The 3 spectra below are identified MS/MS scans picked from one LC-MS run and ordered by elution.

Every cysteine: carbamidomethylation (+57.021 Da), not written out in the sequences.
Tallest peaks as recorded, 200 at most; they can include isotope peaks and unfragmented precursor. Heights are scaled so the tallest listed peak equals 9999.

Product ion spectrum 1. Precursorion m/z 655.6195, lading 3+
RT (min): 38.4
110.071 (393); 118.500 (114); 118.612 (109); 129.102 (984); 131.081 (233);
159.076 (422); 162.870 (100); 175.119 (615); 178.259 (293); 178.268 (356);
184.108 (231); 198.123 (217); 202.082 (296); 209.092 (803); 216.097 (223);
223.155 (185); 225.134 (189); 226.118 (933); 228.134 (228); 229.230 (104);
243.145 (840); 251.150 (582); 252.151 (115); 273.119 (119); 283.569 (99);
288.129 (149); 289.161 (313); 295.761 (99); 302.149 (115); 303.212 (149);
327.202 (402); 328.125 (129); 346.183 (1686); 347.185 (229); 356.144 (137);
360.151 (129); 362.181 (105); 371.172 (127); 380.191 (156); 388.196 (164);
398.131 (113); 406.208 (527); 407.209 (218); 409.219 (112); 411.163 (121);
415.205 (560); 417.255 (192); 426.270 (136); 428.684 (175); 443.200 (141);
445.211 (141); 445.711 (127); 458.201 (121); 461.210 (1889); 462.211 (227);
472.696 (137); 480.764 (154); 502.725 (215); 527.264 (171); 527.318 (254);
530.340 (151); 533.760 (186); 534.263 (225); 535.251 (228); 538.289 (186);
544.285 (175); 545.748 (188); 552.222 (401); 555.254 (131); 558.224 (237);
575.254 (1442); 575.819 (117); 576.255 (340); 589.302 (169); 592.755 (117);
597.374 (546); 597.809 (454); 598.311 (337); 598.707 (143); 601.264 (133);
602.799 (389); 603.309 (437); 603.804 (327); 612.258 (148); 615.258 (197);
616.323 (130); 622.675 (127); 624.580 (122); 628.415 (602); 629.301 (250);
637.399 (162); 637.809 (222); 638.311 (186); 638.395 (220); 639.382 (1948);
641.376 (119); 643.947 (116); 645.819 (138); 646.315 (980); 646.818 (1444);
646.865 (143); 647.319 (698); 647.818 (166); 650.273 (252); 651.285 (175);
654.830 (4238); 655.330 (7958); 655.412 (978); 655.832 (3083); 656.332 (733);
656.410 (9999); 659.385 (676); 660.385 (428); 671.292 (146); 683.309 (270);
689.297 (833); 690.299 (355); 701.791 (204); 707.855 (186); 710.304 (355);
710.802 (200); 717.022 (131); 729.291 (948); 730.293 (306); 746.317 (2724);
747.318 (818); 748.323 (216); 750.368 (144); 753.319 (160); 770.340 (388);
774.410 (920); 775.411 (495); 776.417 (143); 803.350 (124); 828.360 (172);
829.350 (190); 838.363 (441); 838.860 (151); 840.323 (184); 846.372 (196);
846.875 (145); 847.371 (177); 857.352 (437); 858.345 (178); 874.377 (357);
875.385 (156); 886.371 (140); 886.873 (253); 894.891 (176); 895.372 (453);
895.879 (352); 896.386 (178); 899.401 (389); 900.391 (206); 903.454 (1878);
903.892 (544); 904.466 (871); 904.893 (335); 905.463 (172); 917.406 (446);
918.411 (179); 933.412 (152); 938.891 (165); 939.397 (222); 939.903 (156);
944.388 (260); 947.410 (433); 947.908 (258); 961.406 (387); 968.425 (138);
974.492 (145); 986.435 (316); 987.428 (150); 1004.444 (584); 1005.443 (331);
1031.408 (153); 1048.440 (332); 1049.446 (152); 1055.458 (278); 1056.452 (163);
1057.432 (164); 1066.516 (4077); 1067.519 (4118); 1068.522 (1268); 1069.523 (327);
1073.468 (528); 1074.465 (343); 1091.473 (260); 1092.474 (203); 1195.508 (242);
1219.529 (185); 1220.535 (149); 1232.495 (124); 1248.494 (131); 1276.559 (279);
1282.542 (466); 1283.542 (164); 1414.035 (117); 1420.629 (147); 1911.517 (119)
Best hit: ASNSSVHSFSSQGNNN(+0.98)GGGR
How sure: near certain, 99%
Close rivals: none
What each peak is: 746.32 (y8), 461.21 (y5), 346.18 (y4), 575.25 (y6), 729.29 (y8-NH3), 689.30 (y7), 747.32 (y8 13C), 175.12 (y1), 1004.44 (b10), 903.89 (y18 2+), 1073.47 (b11-H2O), 1282.54 (y13), 895.37 (y18-NH3 2+), 917.41 (b9), 838.36 (y17-NH3 2+), 857.35 (y9-NH3), 947.41 (y19 2+), 159.08 (b2), 110.07 (imm. H), 899.40 (b9-H2O), 770.34 (b8), 961.41 (y10), 874.38 (y9), 690.30 (y7 13C), 710.30 (y14 2+), 895.88 (y18-NH3 2+ 13C), 1074.47 (b11-H2O 13C), 576.26 (y6 13C), 1048.44 (y11), 1005.44 (b10 13C), 986.44 (b10-H2O), 289.16 (y3), 730.29 (y8-NH3 13C), 1276.56 (b13), 683.31 (b7), 1091.47 (b11), 944.39 (y10-NH3), 947.91 (y19 2+ 13C), 886.87 (b19-H2O 2+), 1195.51 (y12), 558.22 (y6-NH3), 131.08 (a2), 347.19 (y4 13C), 462.21 (y5 13C), 939.40 (y19-NH3 2+ 13C), 748.32 (y8 13C2), 502.73 (b10 2+), 900.39 (b9-NH3), 701.79 (y14-NH3 2+), 1092.47 (b11 13C), 710.80 (y14 2+ 13C), 1219.53 (b12), 918.41 (b9 13C), 896.39 (y18-NH3 2+ 13C2), 894.89 (y18-H2O 2+), 938.89 (y19-NH3 2+), 1283.54 (y13 13C), 753.32 (b8-NH3), 939.90 (y19-NH3 2+ 13C2), 875.39 (y9 13C), 1031.41 (y11-NH3), 1049.45 (y11 13C), 838.86 (y17-NH3 2+ 13C), 288.13 (y6 2+), 1220.54 (b12 13C), 472.70 (y10-NH3 2+), 601.26 (b12-H2O 2+), 360.15 (b4), 803.35 (y16 2+), 273.12 (b3)

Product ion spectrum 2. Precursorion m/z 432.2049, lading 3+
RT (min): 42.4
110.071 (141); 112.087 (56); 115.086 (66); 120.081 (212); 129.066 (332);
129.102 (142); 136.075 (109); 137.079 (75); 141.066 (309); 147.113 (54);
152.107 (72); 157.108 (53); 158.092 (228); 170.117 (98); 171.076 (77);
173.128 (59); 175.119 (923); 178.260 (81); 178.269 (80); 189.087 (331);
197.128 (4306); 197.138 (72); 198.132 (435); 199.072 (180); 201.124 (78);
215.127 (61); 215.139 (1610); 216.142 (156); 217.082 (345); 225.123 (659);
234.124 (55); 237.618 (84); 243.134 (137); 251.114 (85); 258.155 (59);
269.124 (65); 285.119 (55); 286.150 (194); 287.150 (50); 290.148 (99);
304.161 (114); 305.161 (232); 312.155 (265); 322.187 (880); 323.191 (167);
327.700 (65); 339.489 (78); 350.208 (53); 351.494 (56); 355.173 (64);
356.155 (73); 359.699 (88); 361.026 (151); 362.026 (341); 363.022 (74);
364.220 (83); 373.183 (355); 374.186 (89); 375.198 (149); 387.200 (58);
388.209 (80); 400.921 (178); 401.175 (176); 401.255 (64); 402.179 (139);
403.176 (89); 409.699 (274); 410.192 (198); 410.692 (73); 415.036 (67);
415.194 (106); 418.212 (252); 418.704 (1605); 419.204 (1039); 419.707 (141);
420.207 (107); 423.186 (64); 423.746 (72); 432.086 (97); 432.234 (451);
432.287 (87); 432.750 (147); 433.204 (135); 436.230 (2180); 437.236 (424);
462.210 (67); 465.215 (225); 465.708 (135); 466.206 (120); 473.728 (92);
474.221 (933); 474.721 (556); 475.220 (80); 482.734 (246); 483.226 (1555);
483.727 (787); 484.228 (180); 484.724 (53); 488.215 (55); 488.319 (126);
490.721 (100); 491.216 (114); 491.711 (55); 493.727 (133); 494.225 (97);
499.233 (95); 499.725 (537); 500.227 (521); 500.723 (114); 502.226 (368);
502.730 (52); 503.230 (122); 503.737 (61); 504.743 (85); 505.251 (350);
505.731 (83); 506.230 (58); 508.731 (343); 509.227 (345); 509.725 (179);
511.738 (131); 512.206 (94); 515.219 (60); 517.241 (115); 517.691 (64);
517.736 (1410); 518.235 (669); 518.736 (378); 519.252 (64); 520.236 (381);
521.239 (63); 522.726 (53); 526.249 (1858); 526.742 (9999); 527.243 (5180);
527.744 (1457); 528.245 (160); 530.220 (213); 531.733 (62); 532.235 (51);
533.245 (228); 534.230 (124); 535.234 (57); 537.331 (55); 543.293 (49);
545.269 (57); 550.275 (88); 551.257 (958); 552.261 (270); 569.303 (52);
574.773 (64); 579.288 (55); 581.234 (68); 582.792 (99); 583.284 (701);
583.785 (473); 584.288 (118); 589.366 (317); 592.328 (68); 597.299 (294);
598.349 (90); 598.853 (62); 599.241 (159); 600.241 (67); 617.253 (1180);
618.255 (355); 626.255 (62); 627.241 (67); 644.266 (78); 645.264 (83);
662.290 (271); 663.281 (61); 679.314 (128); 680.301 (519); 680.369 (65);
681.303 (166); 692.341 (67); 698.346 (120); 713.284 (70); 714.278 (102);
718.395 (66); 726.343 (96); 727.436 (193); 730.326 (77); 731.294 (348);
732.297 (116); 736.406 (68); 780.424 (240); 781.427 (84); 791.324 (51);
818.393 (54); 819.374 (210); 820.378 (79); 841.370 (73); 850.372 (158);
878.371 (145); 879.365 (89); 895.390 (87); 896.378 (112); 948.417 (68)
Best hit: ELSEREN(+0.98)NFR
How sure: near certain, 98%
Close rivals: none
What each peak is: 526.74 (y8 2+), 527.24 (y8 2+ 13C), 436.23 (y3), 215.14 (a2), 418.70 (y6 2+), 483.23 (y7 2+), 527.74 (y8 2+ 13C2), 517.74 (y8-H2O 2+), 419.20 (y6 2+ 13C), 551.26 (y4), 474.22 (y7-H2O 2+), 175.12 (y1), 322.19 (y2), 483.73 (y7 2+ 13C), 583.28 (y9 2+), 518.24 (y8-H2O 2+ 13C), 225.12 (b2-H2O), 474.72 (y7-H2O 2+ 13C), 680.30 (y5), 583.79 (y9 2+ 13C), 437.24 (y3 13C), 518.74 (y8-H2O 2+ 13C2), 502.23 (internal SERE), 373.18 (internal SER), 217.08 (internal SE), 189.09 (internal SE-CO), 597.30 (b5-H2O), 409.70 (y6-H2O 2+), 662.29 (y5-H2O), 552.26 (y4 13C), 312.16 (b3-H2O), 305.16 (y2-NH3), 533.25 (y4-H2O), 158.09 (y1-NH3), 530.22 (internal EREN(+0.98)), 120.08 (imm. F), 819.37 (y6-NH3), 410.19 (y6-NH3 2+), 286.15 (internal ER), 484.23 (y7 2+ 13C2), 199.07 (internal SE-H2O), 401.18 (internal REN(+0.98)), 323.19 (y2 13C), 681.30 (y5 13C), 528.25 (y8 2+ 13C3), 216.14 (a2 13C), 419.71 (y6 2+ 13C2), 243.13 (b2), 534.23 (y4-NH3), 503.23 (internal SERE 13C), 584.29 (y9 2+ 13C2), 420.21 (y6 2+ 13C3), 415.19 (internal ERE), 726.34 (b6-H2O), 374.19 (internal SER 13C), 475.22 (y7-H2O 2+ 13C2), 820.38 (y6-NH3 13C), 201.12 (internal LS), 410.69 (y6-NH3 2+ 13C), 841.37 (b7-H2O), 948.42 (y7-NH3), 574.77 (y9-NH3 2+), 355.17 (internal SER-H2O), 515.22 (internal REN(+0.98)N), 258.16 (internal ER-CO), 173.13 (internal LS-CO), 535.23 (y4-NH3 13C), 112.09 (imm. R-NH3), 351.49 (y8 3+), 818.39 (y6-H2O), 157.11 (y1-H2O)

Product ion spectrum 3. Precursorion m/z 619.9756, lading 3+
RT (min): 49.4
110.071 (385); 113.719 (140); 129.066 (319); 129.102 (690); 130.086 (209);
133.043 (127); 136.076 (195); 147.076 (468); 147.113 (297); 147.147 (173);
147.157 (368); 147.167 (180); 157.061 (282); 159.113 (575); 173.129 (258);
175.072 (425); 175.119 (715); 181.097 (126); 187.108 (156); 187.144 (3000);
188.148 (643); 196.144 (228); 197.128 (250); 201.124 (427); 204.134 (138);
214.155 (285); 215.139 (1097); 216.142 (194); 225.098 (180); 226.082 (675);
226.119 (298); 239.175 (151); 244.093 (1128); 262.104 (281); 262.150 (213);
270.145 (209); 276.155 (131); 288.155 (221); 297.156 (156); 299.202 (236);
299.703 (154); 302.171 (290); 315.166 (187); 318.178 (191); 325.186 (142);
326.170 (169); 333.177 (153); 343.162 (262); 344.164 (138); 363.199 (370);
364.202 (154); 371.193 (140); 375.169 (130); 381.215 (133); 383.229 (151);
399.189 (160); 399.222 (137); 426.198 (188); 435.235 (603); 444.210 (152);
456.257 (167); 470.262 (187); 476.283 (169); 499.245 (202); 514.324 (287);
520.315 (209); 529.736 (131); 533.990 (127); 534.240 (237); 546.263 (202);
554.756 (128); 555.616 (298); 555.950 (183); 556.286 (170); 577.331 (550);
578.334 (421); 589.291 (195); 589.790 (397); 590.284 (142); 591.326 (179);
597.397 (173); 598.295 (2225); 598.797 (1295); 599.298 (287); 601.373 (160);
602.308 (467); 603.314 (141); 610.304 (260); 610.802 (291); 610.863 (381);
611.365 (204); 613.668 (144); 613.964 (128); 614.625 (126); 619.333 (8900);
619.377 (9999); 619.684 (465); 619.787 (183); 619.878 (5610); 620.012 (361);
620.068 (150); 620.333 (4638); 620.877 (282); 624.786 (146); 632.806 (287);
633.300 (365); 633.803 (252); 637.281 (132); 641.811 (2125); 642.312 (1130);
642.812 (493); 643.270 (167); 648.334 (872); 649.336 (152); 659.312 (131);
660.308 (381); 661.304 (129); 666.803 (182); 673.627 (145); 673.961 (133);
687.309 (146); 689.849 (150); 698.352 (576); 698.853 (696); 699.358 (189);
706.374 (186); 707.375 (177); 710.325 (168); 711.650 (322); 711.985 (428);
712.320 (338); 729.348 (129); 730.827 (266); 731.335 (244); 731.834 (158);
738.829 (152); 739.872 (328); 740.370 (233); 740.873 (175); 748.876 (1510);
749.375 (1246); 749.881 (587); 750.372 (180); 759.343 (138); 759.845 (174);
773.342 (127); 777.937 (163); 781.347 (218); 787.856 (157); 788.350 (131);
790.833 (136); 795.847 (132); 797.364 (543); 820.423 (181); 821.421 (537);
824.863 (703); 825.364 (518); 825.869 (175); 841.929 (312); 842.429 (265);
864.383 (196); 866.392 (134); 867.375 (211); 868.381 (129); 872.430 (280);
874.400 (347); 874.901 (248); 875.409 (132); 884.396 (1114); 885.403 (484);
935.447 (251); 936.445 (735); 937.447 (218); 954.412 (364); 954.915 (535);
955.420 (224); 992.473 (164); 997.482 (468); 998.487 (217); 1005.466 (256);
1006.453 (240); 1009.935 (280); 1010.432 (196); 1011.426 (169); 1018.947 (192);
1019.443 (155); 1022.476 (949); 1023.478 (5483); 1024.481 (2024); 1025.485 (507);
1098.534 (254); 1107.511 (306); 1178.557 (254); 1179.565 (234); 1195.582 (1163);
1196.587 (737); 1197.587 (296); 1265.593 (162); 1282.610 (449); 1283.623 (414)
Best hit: SSSVTLSPTISHNNNNGK via the M+1 peak
How sure: near certain, 99%
Close rivals: none
What each peak is: 598.30 (y11 2+), 641.81 (y12 2+), 748.88 (y14 2+), 598.80 (y11 2+ 13C), 749.38 (y14 2+ 13C), 1195.58 (y11), 642.31 (y12 2+ 13C), 244.09 (b3-H2O), 884.40 (y8), 1196.59 (y11 13C), 698.85 (y13 2+ 13C), 129.10 (y1-H2O), 749.88 (y14 2+ 13C2), 698.35 (y13 2+), 797.36 (y7), 642.81 (y12 2+ 13C2), 885.40 (y8 13C), 147.08 (a2), 997.48 (y9), 1282.61 (y12), 175.07 (b2), 1283.62 (y12 13C), 589.79 (y11-H2O 2+ 13C), 110.07 (imm. H), 660.31 (y6), 633.30 (y12-NH3 2+), 739.87 (y14-H2O 2+), 841.93 (y16 2+), 147.11 (y1), 1197.59 (y11 13C2), 302.17 (internal TLS), 599.30 (y11 2+ 13C2), 632.81 (y12-H2O 2+), 157.06 (b2-H2O), 262.10 (b3), 842.43 (y16 2+ 13C), 343.16 (b4-H2O), 1178.56 (y11-NH3), 1098.53 (y10), 633.80 (y12-NH3 2+ 13C), 1179.57 (y11-NH3 13C), 740.37 (y14-H2O 2+ 13C), 288.16 (internal SVT), 998.49 (y9 13C), 867.38 (y8-NH3), 270.15 (internal SVT-H2O), 130.09 (y1-NH3), 546.26 (y5), 499.25 (y9 2+), 589.29 (y11-H2O 2+), 318.18 (y3), 699.36 (y13 2+ 13C2), 740.87 (y14-H2O 2+ 13C2), 1265.59 (y12-NH3), 399.19 (y7 2+), 187.11 (y2-NH3), 444.21 (b5-H2O), 344.16 (b4-H2O 13C), 204.13 (y2), 399.22 (internal TLSP), 866.39 (y8-H2O), 868.38 (y8-NH3 13C), 613.96 (p-NH3 3+)

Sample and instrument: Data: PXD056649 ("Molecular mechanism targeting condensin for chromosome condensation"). Organism(s): Saccharomyces cerevisiae. Sample conditions: material: recombinant full-length Sgo1 with condensin holo-complex; treatment: BS3 crosslinking; extract: gel band, GluC then trypsin digest. Protein cleavage by trypsin. Spectra were acquired on Orbitrap Fusion Lumos.